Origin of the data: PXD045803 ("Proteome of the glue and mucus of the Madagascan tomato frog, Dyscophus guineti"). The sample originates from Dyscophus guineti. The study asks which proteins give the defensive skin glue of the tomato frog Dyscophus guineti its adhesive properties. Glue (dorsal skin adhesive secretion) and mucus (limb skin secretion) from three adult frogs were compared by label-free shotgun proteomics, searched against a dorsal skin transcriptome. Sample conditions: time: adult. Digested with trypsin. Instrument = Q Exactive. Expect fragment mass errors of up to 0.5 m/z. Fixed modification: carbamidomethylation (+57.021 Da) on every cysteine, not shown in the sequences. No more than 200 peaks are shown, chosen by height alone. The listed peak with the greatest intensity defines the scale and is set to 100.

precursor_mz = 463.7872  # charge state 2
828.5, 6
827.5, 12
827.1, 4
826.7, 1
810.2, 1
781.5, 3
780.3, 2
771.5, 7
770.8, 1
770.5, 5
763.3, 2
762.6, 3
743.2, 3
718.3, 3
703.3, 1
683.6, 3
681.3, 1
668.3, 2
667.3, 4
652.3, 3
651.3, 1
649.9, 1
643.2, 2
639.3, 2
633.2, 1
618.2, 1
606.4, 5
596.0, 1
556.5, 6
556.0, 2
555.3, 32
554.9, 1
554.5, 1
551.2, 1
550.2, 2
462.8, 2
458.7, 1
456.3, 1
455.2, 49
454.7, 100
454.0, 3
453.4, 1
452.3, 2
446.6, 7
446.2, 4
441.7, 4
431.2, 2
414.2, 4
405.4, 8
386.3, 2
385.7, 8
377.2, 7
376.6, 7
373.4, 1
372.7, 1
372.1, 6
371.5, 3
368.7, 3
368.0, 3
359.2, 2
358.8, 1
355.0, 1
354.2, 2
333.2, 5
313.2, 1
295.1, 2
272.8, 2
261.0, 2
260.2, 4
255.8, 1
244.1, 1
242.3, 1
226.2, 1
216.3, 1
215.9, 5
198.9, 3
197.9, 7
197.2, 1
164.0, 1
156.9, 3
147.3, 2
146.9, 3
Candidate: VGSQPVVIK (prob. 99%)
Formula: C42H75N11O12
Matched intensity: 47%
Cleavages seen: 5 of 8
Observed mass: 925.560 Da
Fragment assignments: y2 = 260.2; y3 = 359.2; b4 = 372.1; y7++ = 385.7; y8-H2O++ = 405.4; b5-NH3 = 452.3; precursor-H2O++ = 454.7; y5 = 555.3; b7 = 667.3; y7 = 770.5; y8 = 827.5; y8 isotope = 828.5